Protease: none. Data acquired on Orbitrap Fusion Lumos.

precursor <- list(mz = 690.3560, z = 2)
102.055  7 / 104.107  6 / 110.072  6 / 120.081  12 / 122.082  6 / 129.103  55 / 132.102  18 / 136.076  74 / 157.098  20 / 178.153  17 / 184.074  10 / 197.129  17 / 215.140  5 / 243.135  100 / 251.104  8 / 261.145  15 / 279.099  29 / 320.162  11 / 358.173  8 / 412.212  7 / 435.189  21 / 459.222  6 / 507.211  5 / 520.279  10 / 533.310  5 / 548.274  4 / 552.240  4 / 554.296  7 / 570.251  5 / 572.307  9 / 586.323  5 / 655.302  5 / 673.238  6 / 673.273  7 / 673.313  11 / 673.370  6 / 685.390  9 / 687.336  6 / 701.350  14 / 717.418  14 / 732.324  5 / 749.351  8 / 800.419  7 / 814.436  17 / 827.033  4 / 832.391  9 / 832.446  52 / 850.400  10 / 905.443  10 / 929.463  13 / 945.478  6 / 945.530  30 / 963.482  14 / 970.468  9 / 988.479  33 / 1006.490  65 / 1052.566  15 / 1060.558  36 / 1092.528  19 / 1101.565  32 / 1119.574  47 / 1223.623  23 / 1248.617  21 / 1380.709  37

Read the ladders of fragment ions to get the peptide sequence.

The precursor at m/z 690.3560, charge 2+, has a neutral mass of 1378.697 Da.

y series, C-terminal residue first, counted from water plus a proton (19.018):
y1 132.102: +113.084 = L/I
y2 261.145: +129.043 = E
y(n) 717.418: +456.273 = a stretch of undetermined residues
y(n) 832.446: +115.028 = D
y(n) 945.530: +113.084 = L/I
y(n) 1060.558: +115.028 = D
y(n) 1223.623: +163.065 = Y
MH+ - last y ion: 156.08 = maybe R, or G + V; order not shown

b ladder (N-terminus first), start = proton (1.007):
b(n) 157.098: +156.091 = maybe R, or G + V; order not shown
b(n) 320.162: +163.064 = Y
b(n) 435.189: +115.027 = D
b(n) 548.274: +113.085 = L/I
b(n) 905.443: +357.169 = a stretch of undetermined residues
b(n) 1006.490: +101.047 = T
b(n) 1119.574: +113.084 = L/I
b(n) 1248.617: +129.043 = E
Interval from the last b ion to the full peptide (MH+ less H2O): 113.08 = L/I

Joining the ladders at b 905.443 and y 717.418: 242.15 = maybe K + N; order not shown

Combined: [156.091]YDLD[242.15]TLEL. These steps give only the mass of each gap. L = Leu or Ile.

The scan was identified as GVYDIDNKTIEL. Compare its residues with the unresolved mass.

Gap 156.091 -> GV (156.090)
Gap 242.15 -> NK (242.138)
The whole peptide comes to 1378.698 Da, against 1378.697 measured.

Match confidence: near certain, 99%
Labelled peaks: 132.102 y1, 261.145 y2, 717.418 y6, 832.446 y7, 945.530 y8, 1060.558 y9, 1223.623 y10, 157.098 b2, 320.162 b3, 435.189 b4, 548.274 b5, 905.443 b8, 1006.490 b9, 1119.574 b10, 1248.617 b11, 243.135 y2-H2O, 814.436 y7-H2O, 988.479 b9-H2O, 1101.565 b10-H2O, 129.103 a2, 520.279 a5, 197.129 internal TI-H2O, 215.140 internal TI, 251.104 internal YD-CO, 279.099 internal YD, 358.173 internal DNK, 459.222 internal DNKT, 507.211 internal YDID, 102.055 imm. E, 136.076 imm. Y